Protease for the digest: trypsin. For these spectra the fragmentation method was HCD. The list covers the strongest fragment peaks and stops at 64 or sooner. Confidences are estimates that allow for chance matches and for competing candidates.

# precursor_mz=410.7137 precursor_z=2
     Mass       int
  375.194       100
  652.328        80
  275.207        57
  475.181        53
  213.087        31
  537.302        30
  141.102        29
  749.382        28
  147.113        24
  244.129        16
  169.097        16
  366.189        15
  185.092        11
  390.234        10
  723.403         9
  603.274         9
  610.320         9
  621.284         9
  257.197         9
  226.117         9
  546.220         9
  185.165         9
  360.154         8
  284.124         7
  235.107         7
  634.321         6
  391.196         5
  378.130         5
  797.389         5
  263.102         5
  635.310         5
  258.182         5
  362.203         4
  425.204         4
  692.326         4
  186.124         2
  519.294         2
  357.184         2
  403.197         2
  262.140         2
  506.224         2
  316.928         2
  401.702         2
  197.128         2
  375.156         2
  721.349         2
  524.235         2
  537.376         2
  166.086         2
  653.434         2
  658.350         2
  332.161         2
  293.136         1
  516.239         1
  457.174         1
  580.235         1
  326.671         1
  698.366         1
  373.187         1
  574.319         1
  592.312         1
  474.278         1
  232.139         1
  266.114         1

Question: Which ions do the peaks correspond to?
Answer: 141.102 -> a2, 147.113 -> y1, 169.097 -> b2, 185.092 -> int. PD-CO, 213.087 -> int. PD, 235.107 -> int. DF-CO, 244.129 -> int. DK, 257.197 -> y2-H2O, 258.182 -> y2-NH3, 263.102 -> int. DF, 266.114 -> b3-H2O, 275.207 -> y2, 284.124 -> b3, 326.671 -> y5(2+), 360.154 -> int. PDF, 366.189 -> y6-H2O(2+), 375.194 -> y6(2+), 378.130 -> int. DFD, 390.234 -> y3, 391.196 -> int. FDK, 475.181 -> int. PDFD, 506.224 -> int. DFDK, 519.294 -> y4-H2O, 537.302 -> y4, 546.220 -> b5, 603.274 -> int. PDFDK, 634.321 -> y5-H2O, 652.328 -> y5, 749.382 -> y6

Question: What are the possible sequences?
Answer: APDFDKK, confident, 99%

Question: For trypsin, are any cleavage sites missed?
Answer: n = 1; after K6.